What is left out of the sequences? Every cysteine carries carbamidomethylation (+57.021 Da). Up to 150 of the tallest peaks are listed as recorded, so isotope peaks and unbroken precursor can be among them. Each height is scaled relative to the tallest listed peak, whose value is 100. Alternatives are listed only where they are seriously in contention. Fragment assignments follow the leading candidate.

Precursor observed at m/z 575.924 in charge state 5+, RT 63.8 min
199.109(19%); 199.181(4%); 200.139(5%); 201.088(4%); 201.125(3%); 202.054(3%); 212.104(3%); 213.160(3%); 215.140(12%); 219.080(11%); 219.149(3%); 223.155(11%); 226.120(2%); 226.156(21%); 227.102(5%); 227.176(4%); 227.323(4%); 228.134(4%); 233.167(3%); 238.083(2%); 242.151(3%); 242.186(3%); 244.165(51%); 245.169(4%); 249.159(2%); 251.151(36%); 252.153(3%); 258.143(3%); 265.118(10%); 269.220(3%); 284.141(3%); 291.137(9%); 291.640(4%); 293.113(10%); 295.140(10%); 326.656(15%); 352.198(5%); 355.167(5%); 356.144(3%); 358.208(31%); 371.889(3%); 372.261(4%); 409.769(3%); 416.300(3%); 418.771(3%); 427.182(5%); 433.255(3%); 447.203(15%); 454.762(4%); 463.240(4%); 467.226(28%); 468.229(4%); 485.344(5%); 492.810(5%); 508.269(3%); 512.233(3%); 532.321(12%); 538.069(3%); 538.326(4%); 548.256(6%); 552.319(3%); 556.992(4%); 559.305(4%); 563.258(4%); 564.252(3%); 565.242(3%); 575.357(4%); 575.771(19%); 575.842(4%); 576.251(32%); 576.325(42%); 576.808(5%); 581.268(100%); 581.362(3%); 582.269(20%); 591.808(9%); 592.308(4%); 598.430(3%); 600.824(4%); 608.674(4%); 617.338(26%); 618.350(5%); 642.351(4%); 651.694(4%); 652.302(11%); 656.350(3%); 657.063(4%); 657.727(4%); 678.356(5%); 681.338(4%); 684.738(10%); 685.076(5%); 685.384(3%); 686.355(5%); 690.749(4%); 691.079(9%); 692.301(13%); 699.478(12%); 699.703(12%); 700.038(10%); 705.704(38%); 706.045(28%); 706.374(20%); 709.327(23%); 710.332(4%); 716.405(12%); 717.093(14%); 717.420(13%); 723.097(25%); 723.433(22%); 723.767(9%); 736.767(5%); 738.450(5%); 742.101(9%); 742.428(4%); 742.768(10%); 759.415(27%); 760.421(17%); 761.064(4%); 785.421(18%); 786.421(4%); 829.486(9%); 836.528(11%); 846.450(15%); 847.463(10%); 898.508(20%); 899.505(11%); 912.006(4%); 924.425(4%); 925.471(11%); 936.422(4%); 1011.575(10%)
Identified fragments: 581.268 is b5 | 244.165 is y2 | 251.151 is b2 | 467.226 is b4 | 723.097 is y19^3+ | 709.327 is b7 | 723.433 is y19^3+ 13C | 226.156 is y2-H2O | 582.269 is b5 13C | 199.109 is internal PT | 326.656 is b6^2+ | 692.301 is b7-NH3 | 215.140 is internal LT | 699.478 is y6 | 223.155 is a2 | 652.302 is b6 | 836.528 is y7 | 291.137 is b5^2+ | 742.101 is y20^3+ | 691.079 is y18^3+ 13C | 723.767 is y19^3+ 13C2 | 352.198 is b3 | 485.344 is y4 | 355.167 is b7^2+ | 710.332 is b7 13C | 690.749 is y18^3+ | 372.261 is y3 | 468.229 is b4 13C | 657.063 is y17^3+ | 201.088 is internal EA | 291.640 is b5^2+ 13C | 227.176 is internal LL | 245.169 is y2 13C | 563.258 is b5-H2O | 199.181 is internal LL-CO | 409.769 is y7-H2O^2+ | 242.151 is internal LQ | 242.186 is internal LK | 598.430 is y5 | 252.153 is b2 13C | 418.771 is y7^2+ | 226.120 is internal AGP
Hits:
1. HLTDNAGPTEALRAHLQTIHTLLKPK [99%]
Chemical formula: C127H211N39O37
Calculated mass: 2874.5828 Da
Explained intensity: 42%
Species: Myxococcus xanthus
Observed mass: 2874.584 Da
Order not shown by the fragments: H1-L2, E10-I19, P25-K26

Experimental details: The sample under study is from Myxococcus xanthus DK 1622. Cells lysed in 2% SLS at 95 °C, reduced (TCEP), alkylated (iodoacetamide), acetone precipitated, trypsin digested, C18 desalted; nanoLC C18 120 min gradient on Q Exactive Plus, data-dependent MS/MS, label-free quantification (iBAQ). Experimental condition: strain: DK1622 derivative. enzyme=trypsin.